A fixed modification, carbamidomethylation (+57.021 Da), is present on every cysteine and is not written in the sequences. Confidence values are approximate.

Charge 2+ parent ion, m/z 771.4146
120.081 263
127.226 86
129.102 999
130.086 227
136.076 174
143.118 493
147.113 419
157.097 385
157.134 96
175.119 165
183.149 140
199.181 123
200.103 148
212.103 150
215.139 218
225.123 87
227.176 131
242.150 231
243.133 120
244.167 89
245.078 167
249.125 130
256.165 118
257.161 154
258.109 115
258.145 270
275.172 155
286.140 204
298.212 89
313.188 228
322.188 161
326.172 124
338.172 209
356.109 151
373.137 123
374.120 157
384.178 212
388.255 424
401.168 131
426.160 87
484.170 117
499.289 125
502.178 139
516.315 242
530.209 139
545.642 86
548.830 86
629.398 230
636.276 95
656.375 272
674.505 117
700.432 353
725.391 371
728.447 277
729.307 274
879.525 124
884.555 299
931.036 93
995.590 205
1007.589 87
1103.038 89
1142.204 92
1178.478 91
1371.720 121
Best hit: (+43.01)-IEDEQALAIQLQK
Certainty: confident, 99%
Close rivals: none close
Molecular formula: C66H112N18O24; Error: +3.2 ppm; Backbone bonds with an ion: 12 of 12; Source protein: Myosin-4 (MYH4, Q9Y623); Position in protein: 1098-1110; Protein's organism: Homo sapiens; Neutral mass: 1540.815 Da; Residues whose order the peaks leave open: none
Interpreted peaks: 147.113 -> y1 +K; 275.172 -> y2 +Q; 388.255 -> y3 +L; 516.315 -> y4 +Q; 629.398 -> y5 +I; 700.432 -> y6 +A; 884.555 -> y8 +AL; 157.097 -> b1 +(+43.01)-I; 286.140 -> b2 +E; 401.168 -> b3 +D; 530.209 -> b4 +E; 729.307 -> b6 +QA; 130.086 -> y1-17; 257.161 -> y2-18; 499.289 -> y4-17; 995.590 -> y9-17; 129.102 -> a1; 258.145 -> a2; 200.103 -> QA internal; 242.150 -> IQ internal; 245.078 -> ED internal; 256.165 -> ALA internal; 258.109 -> EQ internal; 298.212 -> LAI internal; 313.188 -> QAL internal; 356.109 -> EDE-18 internal; 373.137 -> DEQ internal; 374.120 -> EDE internal; 502.178 -> EDEQ internal

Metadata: Source organism: Homo sapiens. Conditions of this sample: clinical group: histologically normal; time: adult; material: heart; extract: basic reversed-phase peptide fractionation; method: basic reversed-phase fractionation, LTQ Orbitrap Elite; fraction: 16. The digesting enzyme was trypsin. Fragment ions were generated by HCD.